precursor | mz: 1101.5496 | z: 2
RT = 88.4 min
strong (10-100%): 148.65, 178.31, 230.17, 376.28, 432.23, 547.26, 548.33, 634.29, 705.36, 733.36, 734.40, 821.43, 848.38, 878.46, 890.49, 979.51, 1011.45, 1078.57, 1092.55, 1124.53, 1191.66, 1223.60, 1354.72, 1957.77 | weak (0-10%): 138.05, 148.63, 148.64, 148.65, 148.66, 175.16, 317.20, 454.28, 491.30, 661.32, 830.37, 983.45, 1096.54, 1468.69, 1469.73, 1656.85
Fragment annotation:
mz,ion
376.28,y1
491.30,y2
548.33,y3
734.40,y4
821.43,y5
878.46,y6
979.51,y7
1078.57,y8
1191.66,y9
1354.72,y10
317.20,b1
432.23,b2
547.26,b3
634.29,b4
733.36,b5
848.38,b6
1011.45,b7
1124.53,b8
1223.60,b9
1468.69,b12
830.37,b6-H2O
705.36,a5
983.45,a7
1096.54,a8
1092.55,prec-H2O^2
230.17,intact tag
Match: [TMT6plex]-SDDSVDYIVTGSWGDK[TMT6plex]
Estimated confidence: confident
Modifications: a TMT 6/10/11-plex tag on the N-terminus and a TMT 6/10/11-plex tag on K16
Formula: C91[13C]8H150N20[15N]2O34
Calculated mass: 2201.0894 Da
Error: -2.2 ppm

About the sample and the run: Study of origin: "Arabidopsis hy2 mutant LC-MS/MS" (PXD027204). Sample: Arabidopsis thaliana. Recorded for this sample: strain: Col-4; material: seedlings; genotype: wild type; medium: half-strength Murashige and Skoog, 1% sucrose, agar; fraction: 5. Digested with trypsin. The mass spectrometer used was Orbitrap Fusion Lumos, with HCD as the fragmentation method.